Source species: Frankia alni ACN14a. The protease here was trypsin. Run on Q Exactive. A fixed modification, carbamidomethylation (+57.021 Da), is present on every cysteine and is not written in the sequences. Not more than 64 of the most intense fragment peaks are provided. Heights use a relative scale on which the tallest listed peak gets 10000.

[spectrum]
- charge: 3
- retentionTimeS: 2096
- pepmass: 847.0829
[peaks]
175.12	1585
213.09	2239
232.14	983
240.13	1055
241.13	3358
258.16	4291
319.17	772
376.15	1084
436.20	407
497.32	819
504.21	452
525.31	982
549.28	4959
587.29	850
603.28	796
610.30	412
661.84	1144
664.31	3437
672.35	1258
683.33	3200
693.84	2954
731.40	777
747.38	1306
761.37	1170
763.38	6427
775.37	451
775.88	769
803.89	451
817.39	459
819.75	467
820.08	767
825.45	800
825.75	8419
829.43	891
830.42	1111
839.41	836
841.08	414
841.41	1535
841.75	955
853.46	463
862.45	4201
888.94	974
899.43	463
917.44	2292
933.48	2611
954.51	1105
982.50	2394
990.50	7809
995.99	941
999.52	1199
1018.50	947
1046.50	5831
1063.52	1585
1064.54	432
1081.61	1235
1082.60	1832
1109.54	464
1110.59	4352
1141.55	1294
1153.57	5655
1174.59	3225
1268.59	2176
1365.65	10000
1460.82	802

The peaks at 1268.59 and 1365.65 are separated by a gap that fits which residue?
That is a gap of 97.06, so it matches proline (P) (residue mass 97.05).

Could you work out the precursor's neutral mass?
(m/z − 1.00728) × 3 = 2538.227 Da.

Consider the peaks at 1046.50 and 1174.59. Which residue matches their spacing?
The gap equals 128.09 and corresponds to lysine (K), which has a residue mass of 128.09.

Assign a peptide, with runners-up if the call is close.
1) TRPGIM(+15.99)TGSEKPDYGAVVDICTR - secure

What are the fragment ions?
175.12 [y1], 213.09 [int PD], 241.13 [b2-NH3], 258.16 [b2], 376.15 [int PDY], 436.20 [y3], 497.32 [a5], 504.21 [int PDYGA], 525.31 [b5], 549.28 [y4], 603.28 [int PDYGAV], 664.31 [y5], 672.35 [b6], 683.33 [y12++], 693.84 [b13++], 747.38 [y13++], 761.37 [y21+++], 763.38 [y6], 775.37 [b14++], 775.88 [b14++ isotope], 803.89 [b15++], 825.75 [precursor-CH4SO+++], 830.42 [b8], 839.41 [b16++], 841.08 [precursor-H2O+++], 841.41 [precursor-NH3+++], 853.46 [b9-CH4SO], 862.45 [y7], 888.94 [b17++], 917.44 [b9], 933.48 [y8], 982.50 [b10-CH4SO], 990.50 [y9], 995.99 [b19++], 1018.50 [a10], 1046.50 [b10], 1109.54 [y21-CH4SO++], 1110.59 [b11-CH4SO], 1141.55 [y21++], 1153.57 [y10], 1174.59 [b11], 1268.59 [y11], 1365.65 [y12]